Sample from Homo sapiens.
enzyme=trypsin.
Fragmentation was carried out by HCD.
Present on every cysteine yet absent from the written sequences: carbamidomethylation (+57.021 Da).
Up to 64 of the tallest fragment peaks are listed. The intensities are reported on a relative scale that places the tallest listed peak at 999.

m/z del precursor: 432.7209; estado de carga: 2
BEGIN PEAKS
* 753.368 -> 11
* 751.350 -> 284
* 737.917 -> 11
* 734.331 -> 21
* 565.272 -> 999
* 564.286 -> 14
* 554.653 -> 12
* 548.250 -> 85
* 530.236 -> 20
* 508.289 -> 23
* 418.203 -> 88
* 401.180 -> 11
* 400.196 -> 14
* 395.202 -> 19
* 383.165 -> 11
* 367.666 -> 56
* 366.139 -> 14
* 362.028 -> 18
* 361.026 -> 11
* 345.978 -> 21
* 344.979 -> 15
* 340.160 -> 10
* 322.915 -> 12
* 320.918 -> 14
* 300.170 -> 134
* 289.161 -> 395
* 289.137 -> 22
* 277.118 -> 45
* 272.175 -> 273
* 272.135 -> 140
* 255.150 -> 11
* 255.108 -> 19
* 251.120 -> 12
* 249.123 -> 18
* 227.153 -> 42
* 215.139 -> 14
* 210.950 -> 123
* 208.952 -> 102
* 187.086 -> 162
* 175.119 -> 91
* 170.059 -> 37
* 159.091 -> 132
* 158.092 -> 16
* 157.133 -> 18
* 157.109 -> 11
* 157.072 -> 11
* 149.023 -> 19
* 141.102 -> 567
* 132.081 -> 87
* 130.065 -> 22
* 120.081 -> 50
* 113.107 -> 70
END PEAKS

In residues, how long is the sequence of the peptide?
It has 6 residues.

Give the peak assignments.
175.119 y1, 289.161 y2, 418.203 y3, 565.272 y4, 751.350 y5, 300.170 b2, 157.109 y1-H2O, 158.092 y1-NH3, 272.135 y2-NH3, 400.196 y3-H2O, 401.180 y3-NH3, 548.250 y4-NH3, 734.331 y5-NH3, 367.666 y5-NH3 2+, 272.175 a2, 249.123 internal-FQ(deam)-CO, 277.118 internal-FQ(deam), 120.081 immonium F, 159.091 immonium W

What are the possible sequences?
IWFQ(deam)NR - fairly high

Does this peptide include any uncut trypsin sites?
No missed sites.

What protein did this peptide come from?
Homeobox protein GBX-1 (GBX1, Q14549), residues 307 to 312 (not unique: other genes encoding it, 73).